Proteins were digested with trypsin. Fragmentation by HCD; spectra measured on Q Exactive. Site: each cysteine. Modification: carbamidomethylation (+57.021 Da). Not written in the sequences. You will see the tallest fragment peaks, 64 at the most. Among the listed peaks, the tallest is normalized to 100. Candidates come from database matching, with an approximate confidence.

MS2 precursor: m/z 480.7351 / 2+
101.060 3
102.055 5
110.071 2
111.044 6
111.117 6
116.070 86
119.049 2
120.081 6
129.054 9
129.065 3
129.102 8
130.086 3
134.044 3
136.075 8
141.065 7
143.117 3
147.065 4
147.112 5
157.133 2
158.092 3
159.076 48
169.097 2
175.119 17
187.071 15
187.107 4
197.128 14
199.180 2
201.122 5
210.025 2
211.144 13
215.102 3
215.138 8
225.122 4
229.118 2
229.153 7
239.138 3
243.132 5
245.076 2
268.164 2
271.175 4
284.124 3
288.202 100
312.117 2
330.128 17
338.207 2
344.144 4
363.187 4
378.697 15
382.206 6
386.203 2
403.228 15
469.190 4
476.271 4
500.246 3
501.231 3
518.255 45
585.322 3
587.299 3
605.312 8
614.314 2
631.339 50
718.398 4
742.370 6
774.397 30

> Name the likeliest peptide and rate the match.
1. DAE(+14.02)IDDLR, probability 90%

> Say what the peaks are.
y1-NH3 = 158.092 | a2 = 159.076 | y1 = 175.119 | b2 = 187.071 | internal AE(+14.02)-CO = 187.107 | internal ID-CO = 201.122 | internal AE(+14.02) = 215.102 | internal ID = 229.118 | y2-NH3 = 271.175 | y2 = 288.202 | b3-H2O = 312.117 | b3 = 330.128 | internal IDD = 344.144 | y6-H2O++ = 378.697 | y3-NH3 = 386.203 | y3 = 403.228 | y4-H2O = 500.246 | y4-NH3 = 501.231 | y4 = 518.255 | y5-NH3 = 614.314 | y5 = 631.339 | y6 = 774.397

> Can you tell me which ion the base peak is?
The peak at m/z 288.202 is the ion y2, which here means the last 2 residues (LR), charge 1+.

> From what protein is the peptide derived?
Myosin-2 heavy chain (mhcA, P08799, Dictyostelium discoideum), residues 1539 to 1546.

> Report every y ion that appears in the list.
y1, y2, y3, y4, y5 and y6.